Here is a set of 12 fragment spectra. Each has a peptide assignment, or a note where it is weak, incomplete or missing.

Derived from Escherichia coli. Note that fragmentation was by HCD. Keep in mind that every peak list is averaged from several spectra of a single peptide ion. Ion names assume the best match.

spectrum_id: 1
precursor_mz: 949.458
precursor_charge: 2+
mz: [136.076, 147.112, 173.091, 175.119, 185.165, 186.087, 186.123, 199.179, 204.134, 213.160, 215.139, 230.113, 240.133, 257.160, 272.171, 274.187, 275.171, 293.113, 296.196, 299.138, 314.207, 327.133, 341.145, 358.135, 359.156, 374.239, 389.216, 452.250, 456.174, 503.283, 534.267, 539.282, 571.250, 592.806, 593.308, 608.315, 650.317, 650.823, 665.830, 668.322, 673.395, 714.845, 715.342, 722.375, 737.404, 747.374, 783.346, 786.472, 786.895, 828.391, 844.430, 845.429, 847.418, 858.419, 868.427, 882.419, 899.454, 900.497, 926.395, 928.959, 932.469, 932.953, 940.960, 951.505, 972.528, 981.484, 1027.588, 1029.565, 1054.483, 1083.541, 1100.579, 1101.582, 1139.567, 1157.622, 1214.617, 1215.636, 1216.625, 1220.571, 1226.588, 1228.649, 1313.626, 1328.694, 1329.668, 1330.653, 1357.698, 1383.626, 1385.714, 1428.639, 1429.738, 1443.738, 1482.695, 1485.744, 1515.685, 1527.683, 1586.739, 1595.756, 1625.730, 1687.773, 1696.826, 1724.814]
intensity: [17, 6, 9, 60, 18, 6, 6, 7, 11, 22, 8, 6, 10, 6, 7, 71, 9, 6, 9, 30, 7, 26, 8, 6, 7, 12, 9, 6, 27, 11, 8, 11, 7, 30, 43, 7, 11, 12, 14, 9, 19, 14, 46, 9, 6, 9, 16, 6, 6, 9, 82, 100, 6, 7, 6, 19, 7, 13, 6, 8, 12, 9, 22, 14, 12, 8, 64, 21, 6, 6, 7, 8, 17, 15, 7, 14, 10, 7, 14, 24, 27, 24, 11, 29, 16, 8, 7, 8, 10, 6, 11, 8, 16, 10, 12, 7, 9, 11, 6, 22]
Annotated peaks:
175.12 → y1
274.19 → y2
389.22 → y3
650.32 → y5
747.37 → y6
844.43 → y7
972.53 → y8
1100.58 → y9
1215.64 → y10
608.32 → y10++
1329.67 → y11
327.13 → b2
456.17 → b3
926.40 → b7
1054.48 → b8
257.16 → y2-NH3
1083.54 → y9-NH3
299.14 → a2
940.96 → precursor-NH3++
358.14 → internal NN[Deamidated]Q
571.25 → internal PPFND
136.08 → Y immonium
1101.58 → y9 iso1
1216.63 → y10 iso1
Shortlist: {"YYEINN[Deamidated]QKPPFNDVR": "75%", "YYEIN[Deamidated]NQKPPFNDVR": "20%"}
Positional isomers that this scan does not fully resolve.

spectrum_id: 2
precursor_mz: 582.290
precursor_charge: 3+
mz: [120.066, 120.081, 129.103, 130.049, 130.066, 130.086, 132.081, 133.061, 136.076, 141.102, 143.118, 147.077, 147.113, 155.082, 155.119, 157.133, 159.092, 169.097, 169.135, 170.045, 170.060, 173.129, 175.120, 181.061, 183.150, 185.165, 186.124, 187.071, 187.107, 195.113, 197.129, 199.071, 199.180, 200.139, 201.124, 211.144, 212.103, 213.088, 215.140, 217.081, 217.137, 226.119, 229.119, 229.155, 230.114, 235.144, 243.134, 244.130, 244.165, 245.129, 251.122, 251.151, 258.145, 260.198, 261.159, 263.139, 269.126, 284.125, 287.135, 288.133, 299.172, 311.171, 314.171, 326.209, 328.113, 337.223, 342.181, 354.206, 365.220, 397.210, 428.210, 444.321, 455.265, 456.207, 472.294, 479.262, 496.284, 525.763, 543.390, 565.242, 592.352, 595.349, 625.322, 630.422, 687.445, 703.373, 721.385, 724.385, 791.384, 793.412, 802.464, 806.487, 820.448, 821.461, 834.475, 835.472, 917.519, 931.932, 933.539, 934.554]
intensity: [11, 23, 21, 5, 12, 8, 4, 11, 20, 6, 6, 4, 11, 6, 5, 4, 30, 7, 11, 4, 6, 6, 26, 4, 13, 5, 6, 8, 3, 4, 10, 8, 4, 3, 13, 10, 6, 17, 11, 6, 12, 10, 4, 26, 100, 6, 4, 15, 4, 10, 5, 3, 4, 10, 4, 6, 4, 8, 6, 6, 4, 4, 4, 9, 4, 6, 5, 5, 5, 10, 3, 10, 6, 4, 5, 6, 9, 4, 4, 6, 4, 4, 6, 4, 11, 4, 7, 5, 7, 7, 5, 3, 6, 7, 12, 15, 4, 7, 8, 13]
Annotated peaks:
147.11 → y1
260.20 → y2
444.32 → y4
543.39 → y5
630.42 → y6
687.45 → y7
802.46 → y8
288.13 → b2
129.10 → y1-H2O
130.09 → y1-NH3
456.21 → b3-H2O
159.09 → W immonium
Shortlist: {"WTWPAGEN[Deamidated]DGSVALLK": "90%"}
Monoisotopic mass: 1743.8468 Da; Share of listed intensity explained: 14%; Residues the ladder does not order: W1-T2, W3-N8, A13-L14

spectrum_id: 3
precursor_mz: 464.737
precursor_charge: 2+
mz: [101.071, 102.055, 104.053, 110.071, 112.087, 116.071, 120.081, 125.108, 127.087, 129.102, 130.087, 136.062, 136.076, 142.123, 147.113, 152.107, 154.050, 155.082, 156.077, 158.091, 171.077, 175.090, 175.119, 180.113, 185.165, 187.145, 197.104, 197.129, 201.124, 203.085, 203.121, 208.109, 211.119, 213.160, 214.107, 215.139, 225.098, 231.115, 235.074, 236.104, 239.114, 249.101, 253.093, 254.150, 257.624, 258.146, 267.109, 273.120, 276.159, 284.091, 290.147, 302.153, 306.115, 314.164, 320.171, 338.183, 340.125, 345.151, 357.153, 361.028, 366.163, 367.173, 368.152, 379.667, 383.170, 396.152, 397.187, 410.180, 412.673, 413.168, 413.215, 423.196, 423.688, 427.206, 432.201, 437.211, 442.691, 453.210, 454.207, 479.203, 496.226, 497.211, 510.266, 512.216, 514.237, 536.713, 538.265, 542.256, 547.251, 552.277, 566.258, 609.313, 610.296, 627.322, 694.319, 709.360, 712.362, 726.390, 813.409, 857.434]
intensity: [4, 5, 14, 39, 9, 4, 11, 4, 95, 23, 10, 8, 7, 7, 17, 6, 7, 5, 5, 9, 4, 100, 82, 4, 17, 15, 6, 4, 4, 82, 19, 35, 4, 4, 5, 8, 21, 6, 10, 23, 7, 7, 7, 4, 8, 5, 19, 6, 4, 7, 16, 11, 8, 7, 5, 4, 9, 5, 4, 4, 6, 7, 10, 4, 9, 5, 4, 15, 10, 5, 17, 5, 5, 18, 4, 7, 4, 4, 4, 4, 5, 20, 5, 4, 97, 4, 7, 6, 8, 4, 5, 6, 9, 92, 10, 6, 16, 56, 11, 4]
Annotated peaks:
175.12 → y1
290.15 → y2
427.21 → y3
514.24 → y4
257.62 → y4++
627.32 → y5
314.16 → y5++
726.39 → y6
857.43 → y7
203.09 → b2
302.15 → b3
320.17 → b6++
158.09 → y1-NH3
273.12 → y2-NH3
410.18 → y3-NH3
496.23 → y4-H2O
497.21 → y4-NH3
609.31 → y5-H2O
610.30 → y5-NH3
709.36 → y6-NH3
175.09 → a2
185.17 → internal VI-CO
197.10 → internal SH-CO
201.12 → internal IS
203.12 → internal MV-CO
213.16 → internal VI
225.10 → internal SH
231.12 → internal MV
253.09 → internal HD
338.18 → internal ISH
340.13 → internal SHD
453.21 → internal ISHD
104.05 → M immonium
110.07 → H immonium
112.09 → R-NH3 immonium
Shortlist: {"AMVISHDR": "99%"}
Monoisotopic mass: 927.4596 Da; Share of listed intensity explained: 58%; Residues the ladder does not order: none

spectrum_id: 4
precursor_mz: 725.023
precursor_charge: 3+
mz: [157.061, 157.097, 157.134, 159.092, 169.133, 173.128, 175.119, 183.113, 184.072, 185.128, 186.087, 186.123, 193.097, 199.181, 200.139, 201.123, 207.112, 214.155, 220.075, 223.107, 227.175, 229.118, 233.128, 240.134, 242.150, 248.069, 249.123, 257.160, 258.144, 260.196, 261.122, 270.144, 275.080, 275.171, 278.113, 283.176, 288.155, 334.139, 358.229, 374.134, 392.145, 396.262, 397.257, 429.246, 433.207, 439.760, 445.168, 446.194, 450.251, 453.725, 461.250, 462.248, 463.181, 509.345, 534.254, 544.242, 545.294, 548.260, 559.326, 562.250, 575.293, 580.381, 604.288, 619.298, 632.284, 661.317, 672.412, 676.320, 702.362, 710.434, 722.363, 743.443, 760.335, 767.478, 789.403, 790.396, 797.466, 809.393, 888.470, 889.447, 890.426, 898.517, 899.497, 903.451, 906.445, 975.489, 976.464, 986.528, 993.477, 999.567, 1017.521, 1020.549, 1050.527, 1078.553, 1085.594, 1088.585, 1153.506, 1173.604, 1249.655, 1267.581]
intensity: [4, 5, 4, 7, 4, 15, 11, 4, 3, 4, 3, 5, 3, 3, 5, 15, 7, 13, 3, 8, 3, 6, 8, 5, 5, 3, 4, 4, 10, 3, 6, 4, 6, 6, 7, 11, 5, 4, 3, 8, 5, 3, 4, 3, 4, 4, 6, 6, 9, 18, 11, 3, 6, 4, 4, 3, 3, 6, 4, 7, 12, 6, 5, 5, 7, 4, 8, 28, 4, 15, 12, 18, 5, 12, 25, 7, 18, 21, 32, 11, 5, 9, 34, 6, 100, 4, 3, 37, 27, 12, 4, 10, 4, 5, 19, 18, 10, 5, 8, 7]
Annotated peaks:
275.17 → y2
461.25 → y3
575.29 → y4
722.36 → y5
809.39 → y6
906.45 → y7
453.73 → y7++
993.48 → y8
1153.51 → y9
261.12 → b2
559.33 → b5
672.41 → b6
743.44 → b7
1020.55 → b9
257.16 → y2-H2O
258.14 → y2-NH3
233.13 → a2
283.18 → internal PGK
396.26 → internal PGKL
509.35 → internal PGKLL
580.38 → internal PGKLLA
632.28 → internal PSFNW
760.34 → internal PSFNWQ
159.09 → W immonium
462.25 → y3 iso1
Shortlist: {"YPGKLLAYNC[Carbamidomethyl]SPSFNWQK": "99%"}
Monoisotopic mass: 2172.0462 Da; Share of listed intensity explained: 36%; Residues the ladder does not order: Y1-P2, G3-L5, Y8-N9, Q17-K18

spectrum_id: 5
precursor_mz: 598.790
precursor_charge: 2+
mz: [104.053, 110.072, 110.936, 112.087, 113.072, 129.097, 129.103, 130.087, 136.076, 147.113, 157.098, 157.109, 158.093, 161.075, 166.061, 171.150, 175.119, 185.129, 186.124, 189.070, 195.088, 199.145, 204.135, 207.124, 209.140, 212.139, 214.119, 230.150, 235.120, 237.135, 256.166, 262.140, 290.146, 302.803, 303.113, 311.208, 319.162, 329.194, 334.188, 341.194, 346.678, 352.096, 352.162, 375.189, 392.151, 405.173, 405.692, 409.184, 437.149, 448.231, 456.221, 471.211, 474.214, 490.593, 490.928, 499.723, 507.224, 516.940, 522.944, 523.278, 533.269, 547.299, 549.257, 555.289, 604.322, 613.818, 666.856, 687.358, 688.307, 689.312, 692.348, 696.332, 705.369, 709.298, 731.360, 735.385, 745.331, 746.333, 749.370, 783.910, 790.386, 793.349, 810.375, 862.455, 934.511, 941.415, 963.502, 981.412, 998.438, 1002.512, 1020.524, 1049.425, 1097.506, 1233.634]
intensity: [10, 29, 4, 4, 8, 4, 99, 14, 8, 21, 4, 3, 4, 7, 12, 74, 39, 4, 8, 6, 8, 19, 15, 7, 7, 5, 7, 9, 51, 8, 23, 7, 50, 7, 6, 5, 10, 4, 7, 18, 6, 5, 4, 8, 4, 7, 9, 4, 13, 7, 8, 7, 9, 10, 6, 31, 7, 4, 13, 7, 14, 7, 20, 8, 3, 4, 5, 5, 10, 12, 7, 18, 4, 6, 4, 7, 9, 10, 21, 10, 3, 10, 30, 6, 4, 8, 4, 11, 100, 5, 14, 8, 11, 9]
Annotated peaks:
175.12 → y1
290.15 → y2
405.17 → y3
533.27 → y4
696.33 → y5
810.38 → y6
405.69 → y6++
941.42 → y7
471.21 → y7++
998.44 → y8
499.72 → y8++
1097.51 → y9
549.26 → y9++
199.15 → b2
256.17 → b3
157.11 → y1-H2O
158.09 → y1-NH3
793.35 → y6-NH3
981.41 → y8-NH3
171.15 → a2
129.10 → internal VG-CO
157.10 → internal VG
161.08 → internal GM-CO
189.07 → internal GM
303.11 → internal GMN
104.05 → M immonium
112.09 → R-NH3 immonium
136.08 → Y immonium
Shortlist: {"VVGMNYKDDR": "99%"}
Monoisotopic mass: 1195.5656 Da; Share of listed intensity explained: 52%; Residues the ladder does not order: none

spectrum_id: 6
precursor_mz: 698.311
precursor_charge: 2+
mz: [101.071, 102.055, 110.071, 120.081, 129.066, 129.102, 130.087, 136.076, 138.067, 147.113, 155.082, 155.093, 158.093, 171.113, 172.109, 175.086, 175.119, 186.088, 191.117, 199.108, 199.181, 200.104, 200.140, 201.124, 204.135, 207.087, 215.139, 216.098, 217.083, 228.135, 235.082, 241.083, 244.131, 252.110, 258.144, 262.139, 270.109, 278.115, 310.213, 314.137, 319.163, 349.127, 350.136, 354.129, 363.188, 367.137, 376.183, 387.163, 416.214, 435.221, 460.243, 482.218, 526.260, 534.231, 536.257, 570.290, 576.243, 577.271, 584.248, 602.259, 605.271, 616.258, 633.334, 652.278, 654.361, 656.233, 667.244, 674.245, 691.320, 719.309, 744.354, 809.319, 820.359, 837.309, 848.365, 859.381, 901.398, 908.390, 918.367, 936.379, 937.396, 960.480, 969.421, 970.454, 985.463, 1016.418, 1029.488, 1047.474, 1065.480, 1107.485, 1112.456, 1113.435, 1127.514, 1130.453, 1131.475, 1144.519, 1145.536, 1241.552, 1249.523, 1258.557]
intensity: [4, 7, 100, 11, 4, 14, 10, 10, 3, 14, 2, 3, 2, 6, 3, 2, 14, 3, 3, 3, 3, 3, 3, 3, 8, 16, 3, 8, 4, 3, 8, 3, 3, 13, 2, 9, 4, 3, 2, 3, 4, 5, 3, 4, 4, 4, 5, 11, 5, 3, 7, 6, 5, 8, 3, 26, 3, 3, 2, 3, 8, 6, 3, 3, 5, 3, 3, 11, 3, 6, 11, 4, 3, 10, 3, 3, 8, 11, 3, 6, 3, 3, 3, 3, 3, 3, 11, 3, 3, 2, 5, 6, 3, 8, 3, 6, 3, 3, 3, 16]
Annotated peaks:
147.11 → y1
262.14 → y2
363.19 → y3
460.24 → y4
859.38 → y7
1029.49 → y9
1144.52 → y10
1258.56 → y11
252.11 → b2
367.14 → b3
674.25 → b6
837.31 → b7
936.38 → b8
1249.52 → b11
129.10 → y1-H2O
130.09 → y1-NH3
244.13 → y2-H2O
235.08 → b2-NH3
349.13 → b3-H2O
656.23 → b6-H2O
918.37 → b8-H2O
1016.42 → b9-NH3
616.26 → b11-H2O++
809.32 → a7
908.39 → a8
171.11 → internal GL
199.11 → internal PT
217.08 → internal TD
314.14 → internal PTD
110.07 → H immonium
136.08 → Y immonium
937.40 → b8 iso1
1145.54 → y10 iso1
Shortlist: {"HNDGLDYVPTDK and a sodium ion in place of a proton (+21.982 Da), position not fixed by the fragments": "99%"}

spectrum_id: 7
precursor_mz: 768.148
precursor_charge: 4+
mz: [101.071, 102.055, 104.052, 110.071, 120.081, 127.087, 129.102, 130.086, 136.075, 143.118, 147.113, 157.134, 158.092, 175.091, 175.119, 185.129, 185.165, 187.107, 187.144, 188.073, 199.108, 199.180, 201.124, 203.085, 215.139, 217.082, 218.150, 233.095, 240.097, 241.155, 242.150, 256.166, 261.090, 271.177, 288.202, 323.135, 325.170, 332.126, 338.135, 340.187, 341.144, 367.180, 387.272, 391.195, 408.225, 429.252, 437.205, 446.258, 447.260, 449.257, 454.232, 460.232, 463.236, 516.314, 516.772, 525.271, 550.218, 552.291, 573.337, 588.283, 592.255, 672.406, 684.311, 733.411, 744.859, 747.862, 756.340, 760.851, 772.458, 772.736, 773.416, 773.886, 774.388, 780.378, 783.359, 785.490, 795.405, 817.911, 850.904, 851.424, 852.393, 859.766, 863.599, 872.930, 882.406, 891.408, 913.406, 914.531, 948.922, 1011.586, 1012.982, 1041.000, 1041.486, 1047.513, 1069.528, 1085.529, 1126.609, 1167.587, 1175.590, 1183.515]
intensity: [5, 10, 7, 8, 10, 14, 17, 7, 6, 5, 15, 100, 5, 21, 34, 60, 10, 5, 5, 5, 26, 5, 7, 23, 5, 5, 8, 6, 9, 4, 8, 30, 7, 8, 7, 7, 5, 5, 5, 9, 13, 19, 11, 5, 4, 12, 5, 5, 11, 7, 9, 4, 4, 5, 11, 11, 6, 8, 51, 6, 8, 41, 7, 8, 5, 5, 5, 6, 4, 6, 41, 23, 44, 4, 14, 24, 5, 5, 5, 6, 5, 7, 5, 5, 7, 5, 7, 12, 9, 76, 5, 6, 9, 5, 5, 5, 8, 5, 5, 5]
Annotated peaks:
175.12 → y1
288.20 → y2
387.27 → y3
516.31 → y4
573.34 → y5
672.41 → y6
785.49 → y7
914.53 → y8
1011.59 → y9
1126.61 → y10
185.13 → b2
256.17 → b3
158.09 → y1-NH3
271.18 → y2-NH3
449.26 → y8-NH3++
157.13 → a2
199.11 → internal PT
340.19 → internal PEL
102.06 → E immonium
104.05 → M immonium
120.08 → F immonium
Shortlist: {"ALAM[Oxidation]EPEVLLFDEPTSALDPELVGEVLR": "90%"}
Monoisotopic mass: 3068.5628 Da; Share of listed intensity explained: 45%; Residues the ladder does not order: A1-L2, M4-L18

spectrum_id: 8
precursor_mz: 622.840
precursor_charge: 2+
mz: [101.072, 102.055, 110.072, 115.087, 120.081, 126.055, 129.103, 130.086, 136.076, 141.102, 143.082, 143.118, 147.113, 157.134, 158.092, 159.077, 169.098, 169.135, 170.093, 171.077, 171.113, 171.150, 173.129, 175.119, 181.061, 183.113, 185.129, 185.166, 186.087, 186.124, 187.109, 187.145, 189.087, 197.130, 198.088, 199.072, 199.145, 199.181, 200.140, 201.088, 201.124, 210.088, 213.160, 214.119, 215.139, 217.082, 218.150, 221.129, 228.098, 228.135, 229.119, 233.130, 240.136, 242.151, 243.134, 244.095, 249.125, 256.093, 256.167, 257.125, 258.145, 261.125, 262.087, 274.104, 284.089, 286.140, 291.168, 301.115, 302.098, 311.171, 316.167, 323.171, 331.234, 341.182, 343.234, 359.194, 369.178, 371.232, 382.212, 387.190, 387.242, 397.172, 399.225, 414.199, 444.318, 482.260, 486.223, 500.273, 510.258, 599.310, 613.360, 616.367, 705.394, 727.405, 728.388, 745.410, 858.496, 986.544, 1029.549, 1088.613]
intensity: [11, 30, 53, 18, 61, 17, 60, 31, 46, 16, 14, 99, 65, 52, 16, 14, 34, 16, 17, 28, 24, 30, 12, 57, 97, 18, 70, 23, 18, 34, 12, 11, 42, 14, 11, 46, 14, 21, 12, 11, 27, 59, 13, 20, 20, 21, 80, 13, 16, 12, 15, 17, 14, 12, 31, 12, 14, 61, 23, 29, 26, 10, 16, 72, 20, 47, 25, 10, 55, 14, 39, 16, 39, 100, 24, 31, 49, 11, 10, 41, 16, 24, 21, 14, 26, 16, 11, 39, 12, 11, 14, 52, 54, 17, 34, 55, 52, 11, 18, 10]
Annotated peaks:
147.11 → y1
218.15 → y2
331.23 → y3
444.32 → y4
616.37 → y6
745.41 → y7
858.50 → y8
217.08 → b2
274.10 → b3
387.19 → b4
500.27 → b5
129.10 → y1-H2O
130.09 → y1-NH3
200.14 → y2-H2O
201.12 → y2-NH3
727.41 → y7-H2O
728.39 → y7-NH3
199.07 → b2-H2O
256.09 → b3-H2O
369.18 → b4-H2O
482.26 → b5-H2O
102.06 → a1
189.09 → a2
359.19 → a4
240.14 → internal SGI-H2O
258.15 → internal SGI
286.14 → internal GDL
302.10 → internal Q[Deamidated]GD
371.23 → internal SGII
399.23 → internal GDLI
Shortlist: {"ESGIIQ[Deamidated]GDLIAK": "99%"}
Monoisotopic mass: 1243.6660 Da; Share of listed intensity explained: 40%; Residues the ladder does not order: E1-S2, G7-D8

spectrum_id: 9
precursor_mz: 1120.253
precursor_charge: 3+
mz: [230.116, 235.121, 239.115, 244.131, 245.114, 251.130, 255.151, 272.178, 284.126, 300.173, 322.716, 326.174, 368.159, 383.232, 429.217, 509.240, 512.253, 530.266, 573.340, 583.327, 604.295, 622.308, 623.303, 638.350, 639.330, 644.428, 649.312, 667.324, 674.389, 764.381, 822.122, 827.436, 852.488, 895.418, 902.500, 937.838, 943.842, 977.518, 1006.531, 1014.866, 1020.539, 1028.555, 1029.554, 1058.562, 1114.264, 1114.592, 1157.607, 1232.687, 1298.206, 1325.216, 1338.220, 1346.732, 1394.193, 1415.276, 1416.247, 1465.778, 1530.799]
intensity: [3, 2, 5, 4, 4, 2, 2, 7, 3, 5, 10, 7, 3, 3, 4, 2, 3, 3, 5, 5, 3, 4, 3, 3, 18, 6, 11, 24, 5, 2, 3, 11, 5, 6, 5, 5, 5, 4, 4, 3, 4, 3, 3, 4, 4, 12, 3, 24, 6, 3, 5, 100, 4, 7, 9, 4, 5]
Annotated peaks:
644.43 → y5
322.72 → y5++
1232.69 → y22++
1298.21 → y23++
1346.73 → y24++
1415.28 → y25++
1465.78 → y26++
977.52 → y26+++
1020.54 → y27+++
300.17 → b2
429.22 → b3
530.27 → b4
667.32 → b5
764.38 → b6
895.42 → b7
1029.55 → y9-NH3
1157.61 → y10-NH3
1338.22 → y24-NH3++
512.25 → b4-H2O
649.31 → b5-H2O
272.18 → a2
639.33 → a5
1114.26 → precursor-H2O+++
1114.59 → precursor-NH3+++
235.12 → internal HP
239.12 → internal TH
368.16 → internal ETH
Shortlist: {"WLETHPMPQALFTTSFALLQGVMDVTLRR": "90%"}
Monoisotopic mass: 3357.7366 Da; Share of listed intensity explained: 69%; Residues the ladder does not order: W1-L2, P8-D24, V25-R29

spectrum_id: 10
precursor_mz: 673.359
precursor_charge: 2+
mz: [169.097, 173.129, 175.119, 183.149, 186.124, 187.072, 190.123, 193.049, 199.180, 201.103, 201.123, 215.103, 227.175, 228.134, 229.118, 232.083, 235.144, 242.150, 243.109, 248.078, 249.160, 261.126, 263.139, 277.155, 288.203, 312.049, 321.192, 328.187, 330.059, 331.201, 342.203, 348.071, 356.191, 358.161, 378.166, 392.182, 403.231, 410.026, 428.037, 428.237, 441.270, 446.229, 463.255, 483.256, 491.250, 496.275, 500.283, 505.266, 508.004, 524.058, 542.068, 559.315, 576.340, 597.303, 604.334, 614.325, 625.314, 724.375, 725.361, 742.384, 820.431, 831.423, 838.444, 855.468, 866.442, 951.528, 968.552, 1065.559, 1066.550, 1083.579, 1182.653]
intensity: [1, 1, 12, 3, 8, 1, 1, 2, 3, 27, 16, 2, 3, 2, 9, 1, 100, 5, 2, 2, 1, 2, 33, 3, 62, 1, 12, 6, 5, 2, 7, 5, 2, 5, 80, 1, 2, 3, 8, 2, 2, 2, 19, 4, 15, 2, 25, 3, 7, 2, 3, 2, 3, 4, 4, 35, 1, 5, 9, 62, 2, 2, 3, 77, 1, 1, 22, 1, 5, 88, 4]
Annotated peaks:
175.12 → y1
288.20 → y2
403.23 → y3
500.28 → y4
614.33 → y5
742.38 → y6
855.47 → y7
428.24 → y7++
968.55 → y8
1083.58 → y9
1182.65 → y10
263.14 → b2
378.17 → b3
491.25 → b4
604.33 → b5
483.26 → y4-NH3
597.30 → y5-NH3
724.38 → y6-H2O
725.36 → y6-NH3
838.44 → y7-NH3
951.53 → y8-NH3
1065.56 → y9-H2O
1066.55 → y9-NH3
235.14 → a2
463.26 → a4
576.34 → a5
199.18 → internal IL-CO
201.12 → internal DI-CO
215.10 → internal VD
227.18 → internal IL
229.12 → internal DI
242.15 → internal LQ
243.11 → internal QN
328.19 → internal VDI
342.20 → internal DIL
356.19 → internal LQN
441.27 → internal VDIL
Shortlist: {"YVDILQNPDIR": "99%"}
Monoisotopic mass: 1344.7038 Da; Share of listed intensity explained: 85%; Residues the ladder does not order: none

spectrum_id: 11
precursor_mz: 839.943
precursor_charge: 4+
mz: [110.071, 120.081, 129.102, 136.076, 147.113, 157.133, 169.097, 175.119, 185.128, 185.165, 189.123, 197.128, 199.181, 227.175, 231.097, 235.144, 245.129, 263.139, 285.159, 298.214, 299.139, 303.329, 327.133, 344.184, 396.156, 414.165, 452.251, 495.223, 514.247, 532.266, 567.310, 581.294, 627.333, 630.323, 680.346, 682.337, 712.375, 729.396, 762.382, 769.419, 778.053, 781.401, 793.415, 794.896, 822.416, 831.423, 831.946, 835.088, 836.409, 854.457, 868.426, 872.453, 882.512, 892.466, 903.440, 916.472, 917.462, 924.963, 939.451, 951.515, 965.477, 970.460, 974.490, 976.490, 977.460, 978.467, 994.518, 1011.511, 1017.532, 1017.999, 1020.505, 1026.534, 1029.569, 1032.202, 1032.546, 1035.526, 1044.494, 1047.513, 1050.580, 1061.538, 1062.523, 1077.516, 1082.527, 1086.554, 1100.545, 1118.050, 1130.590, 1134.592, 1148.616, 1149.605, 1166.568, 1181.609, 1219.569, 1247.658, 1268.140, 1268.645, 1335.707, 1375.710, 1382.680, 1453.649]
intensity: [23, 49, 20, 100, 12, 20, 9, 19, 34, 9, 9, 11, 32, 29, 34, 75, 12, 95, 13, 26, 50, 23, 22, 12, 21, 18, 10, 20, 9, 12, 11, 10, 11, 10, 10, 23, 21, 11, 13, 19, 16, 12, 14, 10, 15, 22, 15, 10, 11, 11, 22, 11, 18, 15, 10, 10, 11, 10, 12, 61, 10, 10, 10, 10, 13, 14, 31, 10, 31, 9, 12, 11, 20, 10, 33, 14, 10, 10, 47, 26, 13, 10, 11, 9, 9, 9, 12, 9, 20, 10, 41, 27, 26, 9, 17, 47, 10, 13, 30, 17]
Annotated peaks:
147.11 → y1
836.41 → y7
1061.54 → y9
794.90 → y13++
868.43 → y14++
924.96 → y15++
1268.14 → y22++
994.52 → y26+++
1032.20 → y27+++
1086.55 → y28+++
263.14 → b2
1148.62 → b20++
129.10 → y1-H2O
1044.49 → y9-NH3
1134.59 → y10-CH4SO
916.47 → y15-NH3++
245.13 → b2-H2O
235.14 → a2
285.16 → internal GNL
110.07 → H immonium
120.08 → F immonium
136.08 → Y immonium
1032.55 → y27+++ iso1
1268.65 → y22++ iso1
Shortlist: {"VYLPVLHPFSAGNLLFLNYHPQSELVM[Oxidation]NK": "90%"}
Monoisotopic mass: 3355.7427 Da; Share of listed intensity explained: 34%; Residues the ladder does not order: P4-H7, P8-L14, L17-H20, P21-Q22, S23-N28

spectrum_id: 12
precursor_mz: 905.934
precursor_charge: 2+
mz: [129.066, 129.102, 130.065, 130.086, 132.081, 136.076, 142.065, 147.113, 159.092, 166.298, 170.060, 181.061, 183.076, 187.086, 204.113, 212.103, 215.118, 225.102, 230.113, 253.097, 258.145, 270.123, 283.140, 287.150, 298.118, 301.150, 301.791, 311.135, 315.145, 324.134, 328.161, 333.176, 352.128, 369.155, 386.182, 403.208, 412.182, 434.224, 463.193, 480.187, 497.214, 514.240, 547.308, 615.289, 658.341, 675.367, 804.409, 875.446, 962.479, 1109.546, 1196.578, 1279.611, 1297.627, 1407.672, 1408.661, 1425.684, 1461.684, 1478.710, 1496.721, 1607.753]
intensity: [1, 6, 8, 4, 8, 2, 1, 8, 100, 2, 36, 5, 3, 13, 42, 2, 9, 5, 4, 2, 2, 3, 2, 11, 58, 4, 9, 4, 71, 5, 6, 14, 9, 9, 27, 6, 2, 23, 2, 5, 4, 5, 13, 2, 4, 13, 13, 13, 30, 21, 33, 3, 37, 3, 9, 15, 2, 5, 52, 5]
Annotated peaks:
147.11 → y1
333.18 → y3
434.22 → y4
547.31 → y5
675.37 → y6
804.41 → y7
875.45 → y8
962.48 → y9
1109.55 → y10
1196.58 → y11
1297.63 → y12
1425.68 → y13
1496.72 → y14
315.15 → b2
386.18 → b3
514.24 → b4
615.29 → b5
129.10 → y1-H2O
130.09 → y1-NH3
258.15 → y2-H2O
658.34 → y6-NH3
1279.61 → y12-H2O
1407.67 → y13-H2O
1408.66 → y13-NH3
1607.75 → y15-NH3
298.12 → b2-NH3
369.16 → b3-NH3
497.21 → b4-NH3
287.15 → a2
212.10 → internal QT-H2O
230.11 → internal QT
283.14 → internal AQT-H2O
301.15 → internal AQT
328.16 → internal QAQ
159.09 → W immonium
Shortlist: {"WQAQTSFSAEQLTGEK": "99%"}
Monoisotopic mass: 1809.8533 Da; Share of listed intensity explained: 76%; Residues the ladder does not order: W1-Q2, G14-E15